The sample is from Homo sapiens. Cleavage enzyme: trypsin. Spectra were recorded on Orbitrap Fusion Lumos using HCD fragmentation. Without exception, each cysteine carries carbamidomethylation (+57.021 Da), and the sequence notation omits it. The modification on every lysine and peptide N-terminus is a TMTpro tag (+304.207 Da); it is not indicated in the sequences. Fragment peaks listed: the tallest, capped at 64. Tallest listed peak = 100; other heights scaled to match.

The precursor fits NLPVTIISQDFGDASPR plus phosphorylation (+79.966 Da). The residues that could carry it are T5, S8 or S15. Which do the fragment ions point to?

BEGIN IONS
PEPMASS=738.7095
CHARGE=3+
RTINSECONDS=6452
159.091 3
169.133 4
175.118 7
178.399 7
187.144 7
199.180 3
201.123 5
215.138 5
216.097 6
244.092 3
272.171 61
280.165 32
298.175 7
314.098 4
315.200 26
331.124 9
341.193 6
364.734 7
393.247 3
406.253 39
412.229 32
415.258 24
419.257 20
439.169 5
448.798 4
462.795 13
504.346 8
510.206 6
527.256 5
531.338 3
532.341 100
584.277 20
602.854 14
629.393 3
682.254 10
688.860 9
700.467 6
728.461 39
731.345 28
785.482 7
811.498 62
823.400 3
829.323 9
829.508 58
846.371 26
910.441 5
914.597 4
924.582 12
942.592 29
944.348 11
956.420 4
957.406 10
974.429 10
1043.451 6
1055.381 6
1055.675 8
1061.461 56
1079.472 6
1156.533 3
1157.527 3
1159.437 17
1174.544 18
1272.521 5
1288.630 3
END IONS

The ions y6 at 682.254, y7 at 829.323 and y8 at 944.348 fit S15 and not S8. When tested against b5 at 829.508, b6 at 942.592 and y10 at 1159.437, the placement at S15 holds and the placement at T5 does not. Site assignment: S15 (NLPVTIISQDFGDAS[Phospho]PR).

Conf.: 0.99
Interpreted peaks: 175.118 (y1), 272.171 (y2), 439.169 (y3), 510.206 (y4), 682.254 (y6), 829.323 (y7), 944.348 (y8), 1159.437 (y10), 1272.521 (y11), 419.257 (b1), 532.341 (b2), 629.393 (b3), 728.461 (b4), 829.508 (b5), 942.592 (b6), 1055.675 (b7), 341.193 (y3-H3PO4), 412.229 (y4-H3PO4), 527.256 (y5-H3PO4), 584.277 (y6-H3PO4), 731.345 (y7-H3PO4), 846.371 (y8-H3PO4), 974.429 (y9-H3PO4), 1055.381 (y9-NH3), 1061.461 (y10-H3PO4), 1174.544 (y11-H3PO4), 811.498 (b5-H2O), 924.582 (b6-H2O), 504.346 (a2), 700.467 (a4), 914.597 (a6), 187.144 (internal-TI-CO), 201.123 (internal-VT), 215.138 (internal-TI), 216.097 (internal-SQ), 244.092 (internal-QD), 280.165 (internal-PVT-H2O), 298.175 (internal-PVT), 331.124 (internal-SQD)